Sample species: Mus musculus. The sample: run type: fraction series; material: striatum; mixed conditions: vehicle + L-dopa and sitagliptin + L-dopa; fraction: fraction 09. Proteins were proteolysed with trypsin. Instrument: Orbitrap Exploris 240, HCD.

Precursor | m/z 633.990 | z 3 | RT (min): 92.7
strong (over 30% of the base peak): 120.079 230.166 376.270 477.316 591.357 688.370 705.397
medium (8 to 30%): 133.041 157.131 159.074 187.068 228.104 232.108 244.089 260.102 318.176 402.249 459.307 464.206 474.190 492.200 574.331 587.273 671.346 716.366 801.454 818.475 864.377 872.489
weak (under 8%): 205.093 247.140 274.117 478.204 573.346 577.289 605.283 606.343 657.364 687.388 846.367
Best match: TGEGFLC[+57.0215]VFAINNTK[+229.1629]
Match confidence: firm, 99%
Modifications: carbamidomethylation on C7 and a TMT 6/10/11-plex tag on K15
Monoisotopic mass: 1898.9763 Da
Matched intensity: 91%
Bond coverage: 9 of 14
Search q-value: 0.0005
Residues the ladder does not order: T1-G2, E3-F5, C7-V8, F9-A10
Peak assignments: immonium F = 120.079; immonium C(cam) = 133.041; b2 = 159.074; int(GE) = 187.068; int(GF) = 205.093; whole tag = 230.166; int(C[+57.0215]V-CO) = 232.108; int(GEG) = 244.089; int(VF) = 247.140; int(C[+57.0215]V) = 260.102; int(LC[+57.0215]) = 274.117; int(GFL) = 318.176; y1 = 376.270; y2-H2O = 459.307; a5 = 464.206; b5-H2O = 474.190; y2 = 477.316; int(GFLC[+57.0215]) = 478.204; b5 = 492.200; y3-H2O = 573.346; y3-NH3 = 574.331; a6 = 577.289; b6-H2O = 587.273; y3 = 591.357; b6 = 605.283; y4-H2O = 687.388; y4-NH3 = 688.370; y4 = 705.397; y5-NH3 = 801.454; y5 = 818.475; b8-H2O = 846.367; b8 = 864.377; y6-NH3 = 872.489